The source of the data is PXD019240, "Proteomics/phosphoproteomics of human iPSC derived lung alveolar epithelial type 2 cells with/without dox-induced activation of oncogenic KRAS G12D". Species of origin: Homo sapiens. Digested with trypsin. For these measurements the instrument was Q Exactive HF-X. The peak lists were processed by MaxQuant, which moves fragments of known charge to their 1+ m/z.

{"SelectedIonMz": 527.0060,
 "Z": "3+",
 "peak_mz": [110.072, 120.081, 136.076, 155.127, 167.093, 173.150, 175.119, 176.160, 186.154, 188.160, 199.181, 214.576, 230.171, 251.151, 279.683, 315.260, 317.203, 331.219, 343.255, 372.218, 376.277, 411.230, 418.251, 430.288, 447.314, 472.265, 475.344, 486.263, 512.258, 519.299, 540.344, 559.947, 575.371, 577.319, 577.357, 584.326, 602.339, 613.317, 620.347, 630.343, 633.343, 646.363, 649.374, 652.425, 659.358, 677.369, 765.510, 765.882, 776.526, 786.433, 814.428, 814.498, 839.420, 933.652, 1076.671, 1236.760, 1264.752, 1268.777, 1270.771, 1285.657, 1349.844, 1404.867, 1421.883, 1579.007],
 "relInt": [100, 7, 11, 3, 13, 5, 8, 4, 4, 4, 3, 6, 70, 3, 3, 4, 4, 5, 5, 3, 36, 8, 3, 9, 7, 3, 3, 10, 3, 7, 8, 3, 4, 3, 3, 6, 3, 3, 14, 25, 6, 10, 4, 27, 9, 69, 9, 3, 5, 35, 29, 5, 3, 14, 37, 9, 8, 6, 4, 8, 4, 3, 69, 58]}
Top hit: (tmt)-LSTDK(tmt)TVK(tmt), 0.90
PTMs: a TMT 6/10/11-plex tag on the N-terminus, a TMT 6/10/11-plex tag on K5 and a TMT 6/10/11-plex tag on K8
Chemical formula: C62[13C]12H130N13[15N]3O20
Error: +0.0 ppm
Intensity explained: 26%
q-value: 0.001
Protein's organism: Homo sapiens
Observed mass: 1577.996 Da
Residues whose order the peaks leave open: T3-D4, K5-T6
Matched peaks: 376.277 -> y1 | 475.344 -> y2 | 933.652 -> y4 | 575.371 -> y6++ | 1236.760 -> y7 | 343.255 -> b1 | 430.288 -> b2 | 646.363 -> b4 | 315.260 -> a1 | 1579.007 -> prec | 230.171 -> whole tag